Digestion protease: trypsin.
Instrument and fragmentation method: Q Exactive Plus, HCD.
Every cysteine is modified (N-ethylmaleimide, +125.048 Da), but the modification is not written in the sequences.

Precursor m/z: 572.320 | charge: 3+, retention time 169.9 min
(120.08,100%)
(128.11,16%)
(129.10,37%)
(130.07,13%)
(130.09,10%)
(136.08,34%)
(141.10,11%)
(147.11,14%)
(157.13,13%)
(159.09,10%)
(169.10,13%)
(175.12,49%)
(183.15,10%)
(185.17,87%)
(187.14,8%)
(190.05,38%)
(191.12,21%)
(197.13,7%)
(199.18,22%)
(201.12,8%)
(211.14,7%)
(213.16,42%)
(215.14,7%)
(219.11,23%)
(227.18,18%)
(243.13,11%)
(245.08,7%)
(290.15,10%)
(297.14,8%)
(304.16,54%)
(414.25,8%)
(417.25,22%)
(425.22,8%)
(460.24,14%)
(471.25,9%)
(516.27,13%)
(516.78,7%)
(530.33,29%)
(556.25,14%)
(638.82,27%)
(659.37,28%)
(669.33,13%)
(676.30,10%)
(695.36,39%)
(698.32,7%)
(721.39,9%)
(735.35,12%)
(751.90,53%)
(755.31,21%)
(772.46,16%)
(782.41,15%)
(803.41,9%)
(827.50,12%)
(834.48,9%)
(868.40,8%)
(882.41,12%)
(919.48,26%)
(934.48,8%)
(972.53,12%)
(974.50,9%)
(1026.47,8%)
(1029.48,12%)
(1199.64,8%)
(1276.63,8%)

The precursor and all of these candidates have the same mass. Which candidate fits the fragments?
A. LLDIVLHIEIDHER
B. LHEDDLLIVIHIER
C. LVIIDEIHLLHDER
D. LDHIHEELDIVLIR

C. b and y ions that find a matching peak: 5 for A, 3 for B, 13 for C and 1 for D.

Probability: 0.99
Peak identities: 175.12 (y1+), 185.17 (a2+), 213.16 (b2+), 304.16 (y2+), 460.24 (y7++), 471.25 (int. IIDE), 516.78 (y8++), 556.25 (y4+), 638.82 (y10++), 669.33 (y5+), 695.36 (y11++), 751.90 (y12++), 782.41 (y6+), 919.48 (y7+), 1276.63 (y10+)